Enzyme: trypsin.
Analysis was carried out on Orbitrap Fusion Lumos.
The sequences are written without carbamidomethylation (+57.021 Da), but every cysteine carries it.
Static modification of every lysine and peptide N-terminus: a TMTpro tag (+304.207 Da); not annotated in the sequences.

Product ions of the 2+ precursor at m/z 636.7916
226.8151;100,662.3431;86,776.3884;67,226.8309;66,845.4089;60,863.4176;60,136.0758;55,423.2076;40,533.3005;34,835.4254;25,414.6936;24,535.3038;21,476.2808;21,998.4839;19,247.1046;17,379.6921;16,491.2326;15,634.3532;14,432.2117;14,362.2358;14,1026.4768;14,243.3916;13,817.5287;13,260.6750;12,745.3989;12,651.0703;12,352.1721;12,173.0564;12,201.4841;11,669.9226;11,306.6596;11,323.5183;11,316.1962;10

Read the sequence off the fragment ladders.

The precursor has m/z 636.7916 and charge 2+, which gives a neutral mass of 1271.569 Da.

In the b series, reading runs from the N-terminus and begins at a proton (1.007):
b1 362.2358: +361.2285 = G with the terminal +304.21
b2 476.2808: +114.0450 = N
b3 533.3005: +57.0197 = G
b4 662.3431: +129.0426 = E
b5 776.3884: +114.0453 = N
b6 863.4176: +87.0292 = S
b7 1026.4768: +163.0592 = Y
From the last b ion to the whole peptide (MH+, less water): 228.09 = a mass that would fit M + P, or N + N

From these steps alone: GNGENSY[gap 228.09].

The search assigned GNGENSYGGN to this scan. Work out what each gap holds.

GGN accounts for the 228.09 gap (calc. 228.086).
The whole peptide comes to 1271.570 Da, against 1271.569 measured.

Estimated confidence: 99%
Explained peaks:
136.0758 → imm(Y)
173.0564 → y2-NH3
247.1046 → y3
362.2358 → b1
476.2808 → b2
533.3005 → b3
662.3431 → b4
776.3884 → b5
835.4254 → a6
845.4089 → b6-H2O
863.4176 → b6
998.4839 → a7
1026.4768 → b7